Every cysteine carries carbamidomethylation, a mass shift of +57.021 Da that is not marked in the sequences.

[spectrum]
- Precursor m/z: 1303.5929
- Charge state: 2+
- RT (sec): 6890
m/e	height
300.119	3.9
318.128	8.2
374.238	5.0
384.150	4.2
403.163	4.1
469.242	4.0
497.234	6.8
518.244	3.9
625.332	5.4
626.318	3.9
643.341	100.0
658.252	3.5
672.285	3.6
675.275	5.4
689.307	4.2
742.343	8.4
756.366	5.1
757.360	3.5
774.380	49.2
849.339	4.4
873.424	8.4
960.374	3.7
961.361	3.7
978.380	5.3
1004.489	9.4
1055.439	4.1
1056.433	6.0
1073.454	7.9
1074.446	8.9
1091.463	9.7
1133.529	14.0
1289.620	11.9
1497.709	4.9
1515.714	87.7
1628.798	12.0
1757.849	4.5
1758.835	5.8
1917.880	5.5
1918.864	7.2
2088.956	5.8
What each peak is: 374.238 -> y_3 +NIK; 643.341 -> y_6 +PGD; 774.380 -> y_7 +M; 1004.489 -> y_9 +MV; 1133.529 -> y_10 +E; 1289.620 -> y_12 +GV; 1515.714 -> y_14 +PE; 1628.798 -> y_15 +L; 1757.849 -> y_16 +E; 1917.880 -> y_17 +C; 318.128 -> b_3 +TTD; 518.244 -> b_5 +VT; 689.307 -> b_7 +GN; 849.339 -> b_8 +C; 978.380 -> b_9 +E; 1091.463 -> b_10 +L; 625.332 -> y_6-H2O; 626.318 -> y_6-NH3; 756.366 -> y_7-H2O; 757.360 -> y_7-NH3; 1497.709 -> y_14-H2O; 300.119 -> b_3-H2O; 672.285 -> b_7-NH3; 960.374 -> b_9-H2O; 961.361 -> b_9-NH3; 1073.454 -> b_10-H2O; 1074.446 -> b_10-NH3; 384.150 -> int PGDN; 403.163 -> int CEL; 497.234 -> int PGDNI
Top hit: TTDVTGNCELPEGVEMVMPGDNIK
How sure: confident, 99%
PTMs: only the fixed ones
Molecular formula: C107H176N28O41S3
Calculated monoisotopic mass: 2605.1710 Da
Mass error: +0.1 ppm
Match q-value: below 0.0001
Protein: Elongation factor Tu (tufA, P09591)
Position in protein: 338-361
Species: Pseudomonas aeruginosa
Residues whose order the peaks leave open: T1-D3, V4-T5, G6-N7, P11-E12, G13-V14, M16-V17, P19-D21, N22-K24

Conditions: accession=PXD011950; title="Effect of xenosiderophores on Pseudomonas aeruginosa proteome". Sample organism: Pseudomonas aeruginosa PAO1. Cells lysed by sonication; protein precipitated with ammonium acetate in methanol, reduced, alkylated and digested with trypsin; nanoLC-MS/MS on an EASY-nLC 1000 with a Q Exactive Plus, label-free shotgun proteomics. Conditions of this sample: strain: PAO1; material: cell lysate; medium: iron-starvation medium. The peptides come from proteins digested with trypsin.